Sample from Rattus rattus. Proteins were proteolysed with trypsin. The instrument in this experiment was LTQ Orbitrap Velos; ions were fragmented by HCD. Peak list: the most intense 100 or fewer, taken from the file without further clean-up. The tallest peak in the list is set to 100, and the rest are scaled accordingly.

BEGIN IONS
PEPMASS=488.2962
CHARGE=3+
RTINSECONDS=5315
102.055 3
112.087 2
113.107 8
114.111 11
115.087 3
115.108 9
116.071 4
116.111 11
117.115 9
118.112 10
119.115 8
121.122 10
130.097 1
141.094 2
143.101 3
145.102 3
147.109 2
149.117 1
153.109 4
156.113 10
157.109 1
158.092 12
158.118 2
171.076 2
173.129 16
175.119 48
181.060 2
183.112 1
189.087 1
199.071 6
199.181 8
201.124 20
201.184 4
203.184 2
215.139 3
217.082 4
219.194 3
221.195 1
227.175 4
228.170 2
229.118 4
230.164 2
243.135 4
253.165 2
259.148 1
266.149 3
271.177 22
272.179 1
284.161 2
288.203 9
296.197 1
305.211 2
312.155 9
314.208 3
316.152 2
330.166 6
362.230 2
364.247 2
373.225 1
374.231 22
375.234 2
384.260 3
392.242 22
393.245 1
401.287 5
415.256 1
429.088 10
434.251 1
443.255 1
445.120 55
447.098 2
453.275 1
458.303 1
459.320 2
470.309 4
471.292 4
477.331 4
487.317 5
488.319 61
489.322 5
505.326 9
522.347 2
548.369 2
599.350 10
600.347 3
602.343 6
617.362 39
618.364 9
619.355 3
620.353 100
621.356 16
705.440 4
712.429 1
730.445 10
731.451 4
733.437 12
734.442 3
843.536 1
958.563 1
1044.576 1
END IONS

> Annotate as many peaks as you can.
175.119 is y(1)+ +R, 288.203 is y(2)+ +L, 401.287 is y(3)+ +L, 617.362 is y(5)+ +ES, 730.445 is y(6)+ +I, 843.536 is y(7)+ +L, 958.563 is y(8)+ +D, 392.242 is b(1)+ +[iTRAQ8plex]-S, 505.326 is b(2)+ +L, 620.353 is b(3)+ +D, 733.437 is b(4)+ +L, 157.109 is y(1)-H2O+, 158.092 is y(1)-NH3+, 271.177 is y(2)-NH3+, 384.260 is y(3)-NH3+, 470.309 is y(4)-H2O+, 471.292 is y(4)-NH3+, 599.350 is y(5)-H2O+, 712.429 is y(6)-H2O+, 602.343 is b(3)-H2O+, 1044.576 is b(7)-H2O+, 364.247 is a(1)+, 477.331 is a(2)+, 705.440 is a(4)+, 173.129 is SL-CO internal, 183.112 is SL-H2O internal, 189.087 is ES-CO internal, 199.071 is ES-H2O internal, 199.181 is LI-CO internal, 201.124 is SL internal, 215.139 is IE-CO internal, 217.082 is ES internal, 227.175 is LI internal, 229.118 is LD internal, 243.135 is IE internal, 296.197 is SLL-H2O internal, 312.155 is IES-H2O internal, 314.208 is SLL internal, 330.166 is IES internal, 443.255 is LIES internal, 102.055 is imm(E), 112.087 is imm(R-NH3), 305.211 is cleaved tag, 113.107 is reporter, 114.111 is reporter, 115.108 is reporter, 116.111 is reporter, 117.115 is reporter, 118.112 is reporter, 119.115 is reporter, 121.122 is reporter, 272.179 is y(2)-NH3+ M+1, 393.245 is b(1)+ M+1, 600.347 is y(5)-H2O+ M+1, 618.364 is y(5)+ M+1, 621.356 is b(3)+ M+1, 731.451 is y(6)+ M+1, 734.442 is b(4)+ M+1

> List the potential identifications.
[iTRAQ8plex]-SLDLIESLLR
P(correct): 0.99
Competing matches: -

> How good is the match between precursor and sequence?
The deviation from the calculated m/z of 488.2976 is -2.9 ppm.

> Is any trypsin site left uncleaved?
No, none.

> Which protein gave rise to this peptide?
CCR4-NOT transcription complex, subunit 1 (Cnot1, G3V7M0, Rattus norvegicus), residues 450 to 459; it is shared, with other genes numbering 1.

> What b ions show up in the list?
b1, b2, b3 and b4.